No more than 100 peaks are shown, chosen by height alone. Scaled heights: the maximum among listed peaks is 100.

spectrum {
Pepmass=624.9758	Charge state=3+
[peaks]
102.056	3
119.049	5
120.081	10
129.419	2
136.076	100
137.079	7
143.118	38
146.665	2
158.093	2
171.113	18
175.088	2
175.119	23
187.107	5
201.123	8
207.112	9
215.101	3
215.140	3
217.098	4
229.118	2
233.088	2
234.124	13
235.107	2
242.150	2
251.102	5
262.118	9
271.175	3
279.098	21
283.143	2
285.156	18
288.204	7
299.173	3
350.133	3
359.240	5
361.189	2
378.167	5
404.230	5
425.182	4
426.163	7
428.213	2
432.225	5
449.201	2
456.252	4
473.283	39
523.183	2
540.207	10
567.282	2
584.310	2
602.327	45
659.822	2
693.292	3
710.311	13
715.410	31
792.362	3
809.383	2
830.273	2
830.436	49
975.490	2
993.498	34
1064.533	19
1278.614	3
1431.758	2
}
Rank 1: AVNFYDVAYDLENALR
Confidence: 0.99
Other possibilities: none in contention
Modified residues: none
Elemental formula: C85H125N21O27
Precursor error: +0.1 ppm
Matched intensity: 94%
Source protein: UPF0342 protein YheA (yheA, O07542)
Position in protein: 2-17
Species: Bacillus subtilis
Residues the ladder does not order: A1-V2, Y5-D6
Peak annotations: 175.119: y1+; 288.204: y2+; 359.240: y3+; 473.283: y4+; 602.327: y5+; 715.410: y6+; 830.436: y7+; 993.498: y8+; 1064.533: y9+; 171.113: b2+; 285.156: b3+; 432.225: b4+; 710.311: b6+; 809.383: b7+; 158.093: y1-NH3+; 271.175: y2-NH3+; 456.252: y4-NH3+; 584.310: y5-H2O+; 975.490: y8-H2O+; 693.292: b6-NH3+; 792.362: b7-NH3+; 143.118: a2+; 404.230: a4+; 187.107: int DV-CO; 201.123: int DL-CO; 207.112: int AY-CO; 215.101: int DV; 229.118: int DL; 234.124: int NF-CO; 235.107: int AY; 251.102: int YD-CO; 262.118: int NF; 279.098: int YD; 299.173: int NAL; 350.133: int AYD; 361.189: int VNF; 378.167: int YDV; 425.182: int NFY; 426.163: int FYD; 428.213: int LENA; 449.201: int YDVA; 540.207: int NFYD; 102.056: E immonium; 120.081: F immonium; 136.076: Y immonium; 137.079: Y immonium M+1

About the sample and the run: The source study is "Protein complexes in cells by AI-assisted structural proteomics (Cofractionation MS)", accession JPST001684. Sample species: Bacillus subtilis subsp. subtilis str. 168. Sample conditions: strain: 168. Enzyme: trypsin. The measurements were made on Q Exactive.